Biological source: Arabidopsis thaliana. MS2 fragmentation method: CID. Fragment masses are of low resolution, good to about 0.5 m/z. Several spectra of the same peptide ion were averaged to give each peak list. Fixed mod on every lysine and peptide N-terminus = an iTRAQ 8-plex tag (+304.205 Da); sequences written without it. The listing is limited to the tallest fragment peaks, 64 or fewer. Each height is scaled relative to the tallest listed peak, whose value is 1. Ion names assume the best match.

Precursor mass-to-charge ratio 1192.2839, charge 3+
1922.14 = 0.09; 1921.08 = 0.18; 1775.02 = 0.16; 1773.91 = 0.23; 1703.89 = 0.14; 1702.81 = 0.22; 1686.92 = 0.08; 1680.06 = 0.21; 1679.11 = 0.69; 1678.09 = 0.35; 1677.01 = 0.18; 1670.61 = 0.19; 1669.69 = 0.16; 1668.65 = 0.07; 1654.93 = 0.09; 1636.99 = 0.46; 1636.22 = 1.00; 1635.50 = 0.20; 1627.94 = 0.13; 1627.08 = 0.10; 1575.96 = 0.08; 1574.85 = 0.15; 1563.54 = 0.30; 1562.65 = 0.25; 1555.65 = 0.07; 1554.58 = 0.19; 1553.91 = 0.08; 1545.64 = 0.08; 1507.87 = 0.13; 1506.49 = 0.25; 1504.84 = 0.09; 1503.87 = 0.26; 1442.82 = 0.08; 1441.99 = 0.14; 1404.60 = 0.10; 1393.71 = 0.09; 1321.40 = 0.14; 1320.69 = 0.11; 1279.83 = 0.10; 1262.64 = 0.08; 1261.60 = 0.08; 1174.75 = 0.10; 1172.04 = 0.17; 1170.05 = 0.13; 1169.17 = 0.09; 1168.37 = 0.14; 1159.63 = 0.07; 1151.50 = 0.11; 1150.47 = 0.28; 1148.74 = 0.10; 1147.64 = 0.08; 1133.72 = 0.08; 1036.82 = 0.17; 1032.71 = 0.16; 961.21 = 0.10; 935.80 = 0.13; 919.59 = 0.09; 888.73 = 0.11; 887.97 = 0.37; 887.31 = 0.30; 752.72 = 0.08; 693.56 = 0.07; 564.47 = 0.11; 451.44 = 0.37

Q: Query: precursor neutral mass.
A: Using (m/z − 1.00728) × 3, the mass is 3573.830 Da.

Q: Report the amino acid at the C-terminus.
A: Lysine, symbol K.

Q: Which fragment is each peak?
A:
  451.44 y1
  564.47 y2
  693.56 y3
  935.80 y5
  1279.83 y8
  1507.87 y10
  1654.93 y11
  1150.47 y17++
  919.59 b6
  1032.71 b7
  1147.64 b8
  1404.60 b10
  1503.87 b11
  752.72 b11++
  1574.85 b12
  1702.81 b13
  1773.91 b14
  1921.08 b15
  961.21 b15++
  1148.74 b18++
  1320.69 b21++
  1441.99 b23++
  1506.49 b24++
  1133.72 y7-NH3
  1262.64 y8-NH3
  1553.91 b25-H2O++
  1036.82 y6 or y15++
  1504.84 b11 iso1
  1575.96 b12 iso1
  1703.89 b13 iso1
  1775.02 b14 iso1
  1922.14 b15 iso1

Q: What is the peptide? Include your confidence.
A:
1) GVELSELDEQVAQAFFDLENTNQELK (prob. 0.99)

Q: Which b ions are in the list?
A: b6, b7, b8, b10, b11, b12, b13, b14, b15, b18, b21, b23 and b24.

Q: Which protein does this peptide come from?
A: Small ribosomal subunit protein eS7z (RPS7A, Q9C514), residues 13 to 38.

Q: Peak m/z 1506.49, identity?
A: m/z 1506.49 corresponds to b24++, i.e. the first 24 residues (GVELSELDEQVAQAFFDLENTNQE), charge 2+.

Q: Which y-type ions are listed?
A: y1, y2, y3, y5, y8, y10, y11 and y17.